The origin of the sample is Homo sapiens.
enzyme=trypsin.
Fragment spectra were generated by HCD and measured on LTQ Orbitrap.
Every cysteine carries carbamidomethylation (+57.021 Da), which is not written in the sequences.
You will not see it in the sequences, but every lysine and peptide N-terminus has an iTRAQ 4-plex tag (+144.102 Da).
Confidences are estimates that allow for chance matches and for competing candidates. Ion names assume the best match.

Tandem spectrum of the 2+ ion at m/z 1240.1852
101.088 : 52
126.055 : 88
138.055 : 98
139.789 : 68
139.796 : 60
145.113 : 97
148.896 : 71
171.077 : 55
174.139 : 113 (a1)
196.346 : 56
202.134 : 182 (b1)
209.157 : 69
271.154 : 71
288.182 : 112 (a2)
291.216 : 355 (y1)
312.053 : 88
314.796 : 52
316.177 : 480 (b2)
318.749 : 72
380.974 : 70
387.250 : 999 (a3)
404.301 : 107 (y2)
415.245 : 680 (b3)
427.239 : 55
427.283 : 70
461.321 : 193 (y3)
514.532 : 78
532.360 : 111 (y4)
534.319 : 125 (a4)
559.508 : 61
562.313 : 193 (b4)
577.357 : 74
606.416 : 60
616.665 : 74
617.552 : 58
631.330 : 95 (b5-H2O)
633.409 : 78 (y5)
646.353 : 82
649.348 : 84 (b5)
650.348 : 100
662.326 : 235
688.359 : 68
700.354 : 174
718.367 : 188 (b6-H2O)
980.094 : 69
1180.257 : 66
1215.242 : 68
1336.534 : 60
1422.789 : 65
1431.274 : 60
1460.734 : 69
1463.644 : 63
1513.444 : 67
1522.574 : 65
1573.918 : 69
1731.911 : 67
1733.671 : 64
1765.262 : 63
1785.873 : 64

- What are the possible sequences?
  GNVFSSPTAAGTPNKETAGLK
ID confidence: 99%

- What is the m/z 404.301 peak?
  m/z 404.301 is assigned as y2, that is, the last 2 residues (LK), charge 1+.

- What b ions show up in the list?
  b1, b2, b3, b4 and b5.

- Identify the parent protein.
  Caldesmon (CALD1, Q05682), residues 719 to 739.

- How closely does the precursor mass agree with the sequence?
  Error in ppm: +4.6 (calculated m/z 1240.1795).